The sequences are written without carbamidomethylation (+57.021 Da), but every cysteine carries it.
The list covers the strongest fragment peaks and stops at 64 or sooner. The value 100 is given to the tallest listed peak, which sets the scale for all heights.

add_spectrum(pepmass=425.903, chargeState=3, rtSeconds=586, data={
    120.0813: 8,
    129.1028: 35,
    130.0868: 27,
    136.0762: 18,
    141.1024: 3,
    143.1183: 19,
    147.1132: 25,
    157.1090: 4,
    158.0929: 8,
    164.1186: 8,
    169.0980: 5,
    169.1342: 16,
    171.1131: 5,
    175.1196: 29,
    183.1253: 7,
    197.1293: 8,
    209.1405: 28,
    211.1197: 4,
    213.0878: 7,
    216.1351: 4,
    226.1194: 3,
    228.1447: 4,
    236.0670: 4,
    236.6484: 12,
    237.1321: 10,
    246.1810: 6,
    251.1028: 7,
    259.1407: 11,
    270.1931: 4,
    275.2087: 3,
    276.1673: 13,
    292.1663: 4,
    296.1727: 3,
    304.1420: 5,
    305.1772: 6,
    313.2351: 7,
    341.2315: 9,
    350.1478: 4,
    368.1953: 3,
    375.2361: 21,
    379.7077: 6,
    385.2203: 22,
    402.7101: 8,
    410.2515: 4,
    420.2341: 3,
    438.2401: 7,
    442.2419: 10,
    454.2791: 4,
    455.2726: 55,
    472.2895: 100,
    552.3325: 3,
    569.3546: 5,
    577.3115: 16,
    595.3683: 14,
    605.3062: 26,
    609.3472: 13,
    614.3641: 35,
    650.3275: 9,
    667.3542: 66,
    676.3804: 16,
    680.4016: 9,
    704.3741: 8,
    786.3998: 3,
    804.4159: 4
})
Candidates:
#1 RALNPDHPVTR: very high
Modifications: none | Formula: C54H90N20O16 | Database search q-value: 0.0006
What each peak is:
157.1090 → y1-H2O
158.0929 → y1-NH3
169.1342 → int(PV-CO)
175.1196 → y1
197.1293 → int(PV)
211.1197 → b2-NH3
213.0878 → int(PD)
228.1447 → b2
236.6484 → y4++
259.1407 → y2-NH3
276.1673 → y2
296.1727 → y5-H2O++
305.1772 → y5++
313.2351 → a3
341.2315 → b3
350.1478 → int(PDH)
375.2361 → y3
402.7101 → b7++
454.2791 → y4-H2O
455.2726 → b4
472.2895 → y4
552.3325 → b5
609.3472 → y5
650.3275 → b6-NH3
667.3542 → b6
786.3998 → b7-H2O
804.4159 → b7

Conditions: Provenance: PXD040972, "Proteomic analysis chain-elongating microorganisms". Experimental condition: organism: Clostridium kluyveri-dominated enrichment culture; material: cell pellet; medium: mineral medium. The protein sample was treated with trypsin for digestion. Tandem mass spectra were obtained on Q Exactive by means of HCD fragmentation.